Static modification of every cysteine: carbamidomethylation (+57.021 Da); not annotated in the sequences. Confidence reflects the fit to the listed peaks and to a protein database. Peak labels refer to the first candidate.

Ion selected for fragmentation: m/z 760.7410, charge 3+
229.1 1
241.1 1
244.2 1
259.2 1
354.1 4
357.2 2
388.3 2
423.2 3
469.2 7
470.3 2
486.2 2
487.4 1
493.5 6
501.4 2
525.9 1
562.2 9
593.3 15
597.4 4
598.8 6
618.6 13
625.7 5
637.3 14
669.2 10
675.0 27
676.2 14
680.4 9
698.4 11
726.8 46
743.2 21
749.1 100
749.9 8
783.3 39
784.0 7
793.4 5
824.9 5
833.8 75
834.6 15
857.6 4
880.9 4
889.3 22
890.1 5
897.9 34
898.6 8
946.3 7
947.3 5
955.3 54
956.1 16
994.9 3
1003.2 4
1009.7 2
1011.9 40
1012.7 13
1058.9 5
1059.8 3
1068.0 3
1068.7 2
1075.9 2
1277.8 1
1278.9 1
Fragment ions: 857.6 is y7; 493.5 is y8^2+ +K; 562.2 is y9^2+ +H; 618.6 is y10^2+ +L; 726.8 is y12^2+ +TD; 783.3 is y13^2+ +L; 897.9 is y15^2+ +QT; 598.8 is y15^3+; 955.3 is y16^2+ +D; 637.3 is y16^3+; 1011.9 is y17^2+ +L; 675.0 is y17^3+; 354.1 is b3-H2O; 469.2 is b4-H2O; 698.4 is b6-H2O; 833.8 is b14^2+ or y14^2+; 470.3 is b4-H2O iso1
Call: EELDQTLTDLHKENLLLQK
Match confidence: secure
Modified residues: none
Elemental formula: C99H166N26O35
Monoisotopic mass: 2279.2009 Da
Bond coverage: 9 of 18
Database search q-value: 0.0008
Species: Staphylococcus aureus
Neutral mass: 2279.201 Da
Order taken from the database: Q5-T6, T8-D9, E13-K19

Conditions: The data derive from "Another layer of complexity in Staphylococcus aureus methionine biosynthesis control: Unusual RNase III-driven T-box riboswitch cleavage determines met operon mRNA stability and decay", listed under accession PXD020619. The sample was sourced from Staphylococcus aureus subsp. aureus str. Newman. Recorded for this sample: strain: Newman; material: cells; medium: chemically defined medium without methionine; treatment: methionine addition after methionine deprivation; dose: 10 mM methionine. Proteolytic enzyme: trypsin. Expect fragment mass errors of up to 0.5 m/z.